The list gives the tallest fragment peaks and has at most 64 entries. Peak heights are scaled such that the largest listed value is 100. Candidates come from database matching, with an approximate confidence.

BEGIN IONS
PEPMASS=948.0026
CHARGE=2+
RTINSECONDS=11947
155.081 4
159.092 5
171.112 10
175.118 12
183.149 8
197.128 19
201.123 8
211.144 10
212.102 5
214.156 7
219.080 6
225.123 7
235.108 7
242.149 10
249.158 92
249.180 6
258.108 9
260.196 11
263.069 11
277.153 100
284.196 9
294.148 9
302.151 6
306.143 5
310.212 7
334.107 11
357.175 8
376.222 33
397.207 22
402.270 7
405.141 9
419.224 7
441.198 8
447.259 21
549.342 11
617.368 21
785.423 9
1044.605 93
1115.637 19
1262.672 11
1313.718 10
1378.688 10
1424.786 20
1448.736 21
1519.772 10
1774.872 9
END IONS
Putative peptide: YIVAADM[Oxidation]APIADVFAALK - 0.99
PTMs: oxidation on M7 | Elemental formula: C88H139N19O25S | Bond coverage: 9 of 17 | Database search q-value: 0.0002 | Precursor neutral mass: 1893.991 Da
Fragment matches:
ion	m/z
b2+	277.153
y10+	1044.605
a2+	249.158
b3+	376.222
int PIAD	397.207
y14+	1448.736
b4+	447.259
y11+	1115.637
y2+	260.196
int ADM[Oxidation]	334.107
y12+	1262.672
int DM[Oxidation]	263.069
y5+	549.342
int VAA	242.149
y15+	1519.772
int VA	171.112
int PI	211.144
int AADM[Oxidation]	405.141
int AAD	258.108
int IVA	284.196
int PI-CO	183.149
int VAAD	357.175
y4+	402.270
int M[Oxidation]A	219.080

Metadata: Experimental condition: organism: marine phytoplankton community (marine metagenome); material: seawater particulate biomass on GFF filter; setting: coastal Antarctic surface ocean, shipboard incubation. Digestion protease: trypsin. Acquisition was done on Orbitrap Fusion.